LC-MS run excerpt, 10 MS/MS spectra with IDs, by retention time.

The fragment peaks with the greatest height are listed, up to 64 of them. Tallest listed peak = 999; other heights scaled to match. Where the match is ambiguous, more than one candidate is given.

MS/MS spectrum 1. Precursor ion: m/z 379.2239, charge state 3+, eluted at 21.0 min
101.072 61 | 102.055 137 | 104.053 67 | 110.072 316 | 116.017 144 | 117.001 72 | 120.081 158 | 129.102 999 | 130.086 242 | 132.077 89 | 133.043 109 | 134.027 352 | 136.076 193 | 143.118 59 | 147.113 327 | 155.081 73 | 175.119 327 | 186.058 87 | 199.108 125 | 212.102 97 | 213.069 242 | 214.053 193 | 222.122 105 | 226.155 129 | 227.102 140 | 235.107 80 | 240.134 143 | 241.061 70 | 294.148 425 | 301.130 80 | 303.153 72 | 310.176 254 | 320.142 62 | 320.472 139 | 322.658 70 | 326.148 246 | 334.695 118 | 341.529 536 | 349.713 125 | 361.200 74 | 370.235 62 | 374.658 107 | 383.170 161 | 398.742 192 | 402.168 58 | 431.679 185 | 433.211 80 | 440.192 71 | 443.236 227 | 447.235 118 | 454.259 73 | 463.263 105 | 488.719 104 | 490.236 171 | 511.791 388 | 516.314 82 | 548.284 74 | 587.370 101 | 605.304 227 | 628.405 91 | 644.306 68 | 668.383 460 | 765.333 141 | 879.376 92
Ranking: {"LPEKPKPNGR": "99%"}
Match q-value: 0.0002 | Neutral mass: 1134.650 Da
Fragment annotation: 175.119 y1, 443.236 y4, 222.122 y4^2, 668.383 y6, 334.695 y6^2, 398.742 y7^2, 463.263 y8^2, 511.791 y9^2, 341.529 y9^3, 454.259 y8-H2O^2, 102.055 E immonium

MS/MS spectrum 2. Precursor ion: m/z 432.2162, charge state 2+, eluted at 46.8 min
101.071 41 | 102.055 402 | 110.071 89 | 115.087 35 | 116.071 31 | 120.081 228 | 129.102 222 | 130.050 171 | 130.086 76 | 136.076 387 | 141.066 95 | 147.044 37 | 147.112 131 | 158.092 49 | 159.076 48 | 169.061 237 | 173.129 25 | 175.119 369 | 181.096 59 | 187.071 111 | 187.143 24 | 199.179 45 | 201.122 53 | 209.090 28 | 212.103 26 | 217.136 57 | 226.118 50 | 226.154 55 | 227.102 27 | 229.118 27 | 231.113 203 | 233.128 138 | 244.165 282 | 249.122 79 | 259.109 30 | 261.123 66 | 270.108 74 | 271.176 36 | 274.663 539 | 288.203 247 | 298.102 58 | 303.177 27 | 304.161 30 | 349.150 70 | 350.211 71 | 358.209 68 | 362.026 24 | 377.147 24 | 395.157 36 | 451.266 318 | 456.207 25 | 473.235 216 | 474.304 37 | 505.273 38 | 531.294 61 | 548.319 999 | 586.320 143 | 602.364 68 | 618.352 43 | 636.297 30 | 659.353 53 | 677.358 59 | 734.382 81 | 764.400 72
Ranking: {"EGEPYLR": "99%"}
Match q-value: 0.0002 | Neutral mass: 862.418 Da
Fragment annotation: 175.119 y1, 288.203 y2, 451.266 y3, 548.319 y4, 274.663 y4^2, 677.358 y5, 734.382 y6, 187.071 b2, 158.092 y1-NH3, 271.176 y2-NH3, 531.294 y4-NH3, 659.353 y5-H2O, 169.061 b2-H2O, 298.102 b3-H2O, 395.157 b4-H2O, 102.055 a1, 159.076 a2, 209.090 internal EP-H2O, 227.102 internal EP, 233.128 internal PY-CO, 261.123 internal PY, 136.076 Y immonium

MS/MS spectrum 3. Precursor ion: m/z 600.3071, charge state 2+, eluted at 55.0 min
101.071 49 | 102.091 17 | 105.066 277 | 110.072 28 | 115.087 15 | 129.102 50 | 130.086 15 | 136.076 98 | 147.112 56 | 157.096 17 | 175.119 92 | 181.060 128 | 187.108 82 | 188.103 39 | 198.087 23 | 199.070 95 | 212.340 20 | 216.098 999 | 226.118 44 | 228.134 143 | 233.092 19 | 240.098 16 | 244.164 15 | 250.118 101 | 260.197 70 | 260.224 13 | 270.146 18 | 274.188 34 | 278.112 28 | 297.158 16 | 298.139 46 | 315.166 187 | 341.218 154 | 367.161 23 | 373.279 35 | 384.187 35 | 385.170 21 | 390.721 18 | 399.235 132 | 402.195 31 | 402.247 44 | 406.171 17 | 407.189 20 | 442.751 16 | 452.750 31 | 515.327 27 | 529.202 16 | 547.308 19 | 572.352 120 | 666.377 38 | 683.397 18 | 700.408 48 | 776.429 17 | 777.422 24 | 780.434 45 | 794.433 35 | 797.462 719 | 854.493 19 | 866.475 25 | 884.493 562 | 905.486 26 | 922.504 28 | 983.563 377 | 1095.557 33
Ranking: {"NYQQGSYVIK": "90%"}
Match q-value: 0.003 | Neutral mass: 1198.600 Da
Fragment annotation: 147.112 y1, 260.197 y2, 666.377 y6, 794.433 y7, 922.504 y8, 278.112 b2, 406.171 b3, 129.102 y1-H2O, 130.086 y1-NH3, 776.429 y7-H2O, 777.422 y7-NH3, 905.486 y8-NH3, 452.750 y8-H2O^2, 250.118 a2, 101.071 Q immonium, 136.076 Y immonium
Probable co-eluting peptide: SQVSPQGLQVR/2 at m/z 599.83, with 175.119 y1, 216.098 b2, 274.188 y2, 315.166 b3, 402.195 b4, 402.247 y3, 515.327 y4, 572.352 y5, 700.408 y6, 797.462 y7, 884.493 y8, 983.563 y9

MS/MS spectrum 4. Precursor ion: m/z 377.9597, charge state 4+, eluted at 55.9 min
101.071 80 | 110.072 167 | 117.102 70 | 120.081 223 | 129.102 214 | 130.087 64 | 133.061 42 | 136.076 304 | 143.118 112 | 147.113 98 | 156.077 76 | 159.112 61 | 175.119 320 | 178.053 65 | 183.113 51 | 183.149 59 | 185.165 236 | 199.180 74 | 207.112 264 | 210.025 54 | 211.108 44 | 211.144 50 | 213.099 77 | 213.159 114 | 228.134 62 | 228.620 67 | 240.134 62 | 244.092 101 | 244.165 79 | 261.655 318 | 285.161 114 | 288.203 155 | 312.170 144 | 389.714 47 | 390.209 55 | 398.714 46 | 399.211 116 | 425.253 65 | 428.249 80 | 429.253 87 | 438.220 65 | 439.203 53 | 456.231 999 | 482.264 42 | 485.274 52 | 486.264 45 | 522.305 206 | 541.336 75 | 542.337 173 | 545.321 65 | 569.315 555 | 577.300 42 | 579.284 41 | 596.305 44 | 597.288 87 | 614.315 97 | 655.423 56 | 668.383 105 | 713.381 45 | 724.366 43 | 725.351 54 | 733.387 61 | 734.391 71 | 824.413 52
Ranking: {"VQKEIDQVIGSHR": "99%"}
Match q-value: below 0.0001 | Neutral mass: 1507.810 Da
Fragment annotation: 175.119 y1, 399.211 y3, 456.231 y4, 228.620 y4^2, 569.315 y5, 285.161 y5^2, 668.383 y6, 577.300 y10^2, 228.134 b2, 485.274 b4, 713.381 b6, 438.220 y4-H2O, 439.203 y4-NH3, 390.209 y7-NH3^2, 211.108 b2-NH3, 824.413 b7-NH3, 101.071 Q immonium, 110.072 H immonium

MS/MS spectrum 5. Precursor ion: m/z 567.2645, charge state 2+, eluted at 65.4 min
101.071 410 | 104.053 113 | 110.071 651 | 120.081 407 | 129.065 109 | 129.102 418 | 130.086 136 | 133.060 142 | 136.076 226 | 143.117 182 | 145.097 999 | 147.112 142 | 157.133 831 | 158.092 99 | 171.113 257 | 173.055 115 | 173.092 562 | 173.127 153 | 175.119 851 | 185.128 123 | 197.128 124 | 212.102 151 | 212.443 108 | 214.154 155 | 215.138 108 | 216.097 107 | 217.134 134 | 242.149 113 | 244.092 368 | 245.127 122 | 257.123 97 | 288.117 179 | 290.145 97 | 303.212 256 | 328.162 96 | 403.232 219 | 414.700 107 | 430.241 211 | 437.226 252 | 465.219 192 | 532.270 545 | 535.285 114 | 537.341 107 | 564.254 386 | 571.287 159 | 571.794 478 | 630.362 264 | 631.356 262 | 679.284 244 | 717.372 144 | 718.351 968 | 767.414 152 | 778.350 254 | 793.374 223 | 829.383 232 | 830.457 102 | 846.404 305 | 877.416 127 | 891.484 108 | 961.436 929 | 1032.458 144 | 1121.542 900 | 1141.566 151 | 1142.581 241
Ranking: {"TADQWEIDR": "99%"}
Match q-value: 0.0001 | Neutral mass: 1132.514 Da
Fragment annotation: 175.119 y1, 290.145 y2, 403.232 y3, 532.270 y4, 718.351 y5, 846.404 y6, 961.436 y7, 1032.458 y8, 173.092 b2, 288.117 b3, 158.092 y1-NH3, 829.383 y6-NH3, 414.700 y6-H2O^2, 145.097 a2, 101.071 Q immonium

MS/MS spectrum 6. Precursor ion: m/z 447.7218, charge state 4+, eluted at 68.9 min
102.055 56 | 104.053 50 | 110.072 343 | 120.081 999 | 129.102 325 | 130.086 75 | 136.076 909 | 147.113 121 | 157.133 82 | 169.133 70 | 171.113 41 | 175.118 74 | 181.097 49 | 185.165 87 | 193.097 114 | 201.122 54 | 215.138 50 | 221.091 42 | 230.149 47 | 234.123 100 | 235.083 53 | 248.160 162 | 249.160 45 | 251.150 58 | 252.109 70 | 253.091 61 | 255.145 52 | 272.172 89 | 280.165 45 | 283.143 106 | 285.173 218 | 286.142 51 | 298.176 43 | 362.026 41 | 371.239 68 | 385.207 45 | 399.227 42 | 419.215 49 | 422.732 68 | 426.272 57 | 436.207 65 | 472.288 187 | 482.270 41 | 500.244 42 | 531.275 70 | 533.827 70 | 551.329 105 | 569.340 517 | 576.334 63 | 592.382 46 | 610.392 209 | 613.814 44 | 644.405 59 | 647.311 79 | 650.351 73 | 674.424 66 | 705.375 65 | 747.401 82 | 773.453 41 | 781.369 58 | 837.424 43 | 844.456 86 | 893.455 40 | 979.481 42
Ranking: {"FYNHPVHFVFHDTK": "90%"}
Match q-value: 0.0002 | Neutral mass: 1786.858 Da
Fragment annotation: 147.113 y1, 248.160 y2, 500.244 y4, 647.311 y5, 893.455 y7, 613.814 y10^2, 129.102 y1-H2O, 130.086 y1-NH3, 230.149 y2-H2O, 283.143 a2, 252.109 internal NH, 253.091 internal HD, 110.072 H immonium, 120.081 F immonium, 136.076 Y immonium

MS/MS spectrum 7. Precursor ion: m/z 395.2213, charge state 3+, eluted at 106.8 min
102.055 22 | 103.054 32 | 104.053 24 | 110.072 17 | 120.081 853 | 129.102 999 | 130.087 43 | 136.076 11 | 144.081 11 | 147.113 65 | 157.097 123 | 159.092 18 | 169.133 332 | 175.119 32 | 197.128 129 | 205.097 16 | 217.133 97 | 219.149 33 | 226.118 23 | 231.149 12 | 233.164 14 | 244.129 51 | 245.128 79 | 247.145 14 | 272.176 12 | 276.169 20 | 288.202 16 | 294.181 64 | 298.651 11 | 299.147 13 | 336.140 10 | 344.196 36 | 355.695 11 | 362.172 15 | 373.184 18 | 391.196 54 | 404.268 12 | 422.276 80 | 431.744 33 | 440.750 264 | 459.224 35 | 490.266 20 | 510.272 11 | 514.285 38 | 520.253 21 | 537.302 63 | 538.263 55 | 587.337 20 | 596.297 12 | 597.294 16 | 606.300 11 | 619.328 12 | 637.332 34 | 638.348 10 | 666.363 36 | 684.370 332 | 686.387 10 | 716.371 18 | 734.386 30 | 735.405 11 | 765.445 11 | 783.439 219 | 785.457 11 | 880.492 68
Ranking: {"GVFPVFDKFK": "99%"}
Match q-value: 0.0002 | Neutral mass: 1182.642 Da
Fragment annotation: 147.113 y1, 294.181 y2, 422.276 y3, 537.302 y4, 684.370 y5, 783.439 y6, 880.492 y7, 440.750 y7^2, 514.285 y8^2, 157.097 b2, 130.087 y1-NH3, 404.268 y3-H2O, 666.363 y5-H2O, 431.744 y7-H2O^2, 510.272 b9-H2O^2, 129.102 a2, 276.169 a3, 169.133 internal PV-CO, 197.128 internal PV, 217.133 internal FP-CO, 219.149 internal VF-CO, 244.129 internal DK, 245.128 internal FP, 247.145 internal VF, 344.196 internal VFP, 362.172 internal VFD, 391.196 internal FDK, 459.224 internal PVFD, 490.266 internal VFDK, 538.263 internal FDKF, 734.386 internal PVFDKF, 120.081 F immonium

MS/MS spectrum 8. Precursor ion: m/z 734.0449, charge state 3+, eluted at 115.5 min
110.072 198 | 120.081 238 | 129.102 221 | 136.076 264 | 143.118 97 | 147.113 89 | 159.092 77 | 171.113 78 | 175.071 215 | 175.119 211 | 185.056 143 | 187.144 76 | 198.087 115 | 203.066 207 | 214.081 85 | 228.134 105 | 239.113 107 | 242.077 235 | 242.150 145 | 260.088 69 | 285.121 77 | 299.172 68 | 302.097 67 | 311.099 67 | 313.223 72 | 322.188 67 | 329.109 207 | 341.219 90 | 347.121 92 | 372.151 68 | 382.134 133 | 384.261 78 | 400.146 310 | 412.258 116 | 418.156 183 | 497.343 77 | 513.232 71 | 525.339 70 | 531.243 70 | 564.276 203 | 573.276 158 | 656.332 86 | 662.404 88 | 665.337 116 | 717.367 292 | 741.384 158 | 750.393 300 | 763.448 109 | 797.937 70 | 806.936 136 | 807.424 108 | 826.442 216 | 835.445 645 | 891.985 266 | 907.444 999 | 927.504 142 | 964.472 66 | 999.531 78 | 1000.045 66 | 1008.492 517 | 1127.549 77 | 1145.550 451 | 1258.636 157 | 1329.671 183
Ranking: {"DSGSALGLGIALHTPC[+57.0215]YAQIR": "99%"}
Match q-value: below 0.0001 | Neutral mass: 2199.113 Da
Fragment annotation: 175.119 y1, 907.444 y7, 1008.492 y8, 1145.550 y9, 573.276 y9^2, 1258.636 y10, 1329.671 y11, 665.337 y11^2, 750.393 y13^2, 806.936 y14^2, 835.445 y15^2, 891.985 y16^2, 927.504 y17^2, 999.531 y19^2, 203.066 b2, 260.088 b3, 347.121 b4, 418.156 b5, 531.243 b6, 1127.549 y9-H2O, 564.276 y9-H2O^2, 656.332 y11-H2O^2, 741.384 y13-H2O^2, 797.937 y14-H2O^2, 826.442 y15-H2O^2, 185.056 b2-H2O, 242.077 b3-H2O, 329.109 b4-H2O, 400.146 b5-H2O, 513.232 b6-H2O, 175.071 a2, 143.118 internal LG-CO, 171.113 internal LG, 228.134 internal GLG, 239.113 internal HT, 242.150 internal QI, 322.188 internal ALH, 341.219 internal LGLG, 110.072 H immonium, 136.076 Y immonium

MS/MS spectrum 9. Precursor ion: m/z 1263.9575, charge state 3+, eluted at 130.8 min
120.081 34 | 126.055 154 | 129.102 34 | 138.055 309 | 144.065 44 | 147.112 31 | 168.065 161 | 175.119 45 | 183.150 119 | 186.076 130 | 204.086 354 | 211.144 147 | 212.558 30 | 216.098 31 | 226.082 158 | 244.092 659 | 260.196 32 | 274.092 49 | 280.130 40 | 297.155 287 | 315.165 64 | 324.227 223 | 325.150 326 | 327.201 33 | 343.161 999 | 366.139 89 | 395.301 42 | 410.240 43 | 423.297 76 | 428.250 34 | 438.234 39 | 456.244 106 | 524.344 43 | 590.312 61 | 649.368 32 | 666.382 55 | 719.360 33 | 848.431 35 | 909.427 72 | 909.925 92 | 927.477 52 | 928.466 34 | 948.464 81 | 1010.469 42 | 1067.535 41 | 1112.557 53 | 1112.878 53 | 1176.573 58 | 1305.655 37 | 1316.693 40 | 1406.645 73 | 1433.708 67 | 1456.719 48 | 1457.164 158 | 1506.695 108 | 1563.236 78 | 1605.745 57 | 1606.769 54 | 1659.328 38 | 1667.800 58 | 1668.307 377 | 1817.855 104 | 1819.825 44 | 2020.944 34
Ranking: {"ENVIPLLVTSNSDQFLTTPDGDEKDITQENSELK": "90%"}
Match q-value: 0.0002 | Neutral mass: 3788.851 Da
Fragment annotation: 147.112 y1, 260.196 y2, 590.312 y5, 719.360 y6, 948.464 y8, 1176.573 y10, 1433.708 y12, 1605.745 y14, 909.427 y16^2, 1010.469 y18^2, 1667.800 y30^2, 244.092 b2, 343.161 b3, 456.244 b4, 666.382 b6, 129.102 y1-H2O, 226.082 b2-H2O, 325.150 b3-H2O, 438.234 b4-H2O, 216.098 a2, 315.165 a3, 428.250 a4, 183.150 internal IP-CO, 211.144 internal IP, 324.227 internal IPL, 327.201 internal NVI, 423.297 internal VIPL, 524.344 internal PLLVT, 120.081 F immonium, 909.925 y16^2 13C

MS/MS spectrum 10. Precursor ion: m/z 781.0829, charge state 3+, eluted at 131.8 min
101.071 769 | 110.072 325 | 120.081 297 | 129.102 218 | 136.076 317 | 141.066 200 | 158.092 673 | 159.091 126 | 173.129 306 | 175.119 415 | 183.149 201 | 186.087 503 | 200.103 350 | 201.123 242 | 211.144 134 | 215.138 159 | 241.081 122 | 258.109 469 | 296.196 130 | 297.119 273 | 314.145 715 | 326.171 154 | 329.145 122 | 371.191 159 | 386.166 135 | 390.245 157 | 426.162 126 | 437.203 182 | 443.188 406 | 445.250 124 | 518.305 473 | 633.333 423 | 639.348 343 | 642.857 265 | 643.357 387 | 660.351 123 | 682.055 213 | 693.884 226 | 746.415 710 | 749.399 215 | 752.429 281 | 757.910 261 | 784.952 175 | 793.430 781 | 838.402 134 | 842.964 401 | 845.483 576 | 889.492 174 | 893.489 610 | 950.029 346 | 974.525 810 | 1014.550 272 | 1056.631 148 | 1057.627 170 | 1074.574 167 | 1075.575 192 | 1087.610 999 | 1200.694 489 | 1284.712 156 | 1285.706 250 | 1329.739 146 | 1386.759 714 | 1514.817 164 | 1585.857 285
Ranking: {"NAQELTVAQGEILEVLDQSKR": "99%"}
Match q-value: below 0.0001 | Neutral mass: 2340.227 Da
Fragment annotation: 175.119 y1, 390.245 y3, 518.305 y4, 633.333 y5, 746.415 y6, 845.483 y7, 974.525 y8, 1087.610 y9, 1200.694 y10, 1329.739 y11, 1386.759 y12, 693.884 y12^2, 1514.817 y13, 757.910 y13^2, 1585.857 y14, 793.430 y14^2, 842.964 y15^2, 893.489 y16^2, 950.029 y17^2, 1014.550 y18^2, 186.087 b2, 314.145 b3, 443.188 b4, 749.399 y13-NH3^2, 297.119 b3-NH3, 426.162 b4-NH3, 158.092 a2, 173.129 internal TV-CO, 200.103 internal AQ, 201.123 internal TV, 215.138 internal LT, 258.109 internal QE, 329.145 internal AQE, 371.191 internal QEL, 386.166 internal AQGE, 101.071 Q immonium

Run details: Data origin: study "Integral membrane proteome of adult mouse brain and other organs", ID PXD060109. Sample origin: Mus musculus. Sample conditions: genotype: wild type; material: intestine; extract: integral membrane fraction (carbonate-extracted); time: adult. Digest: trypsin.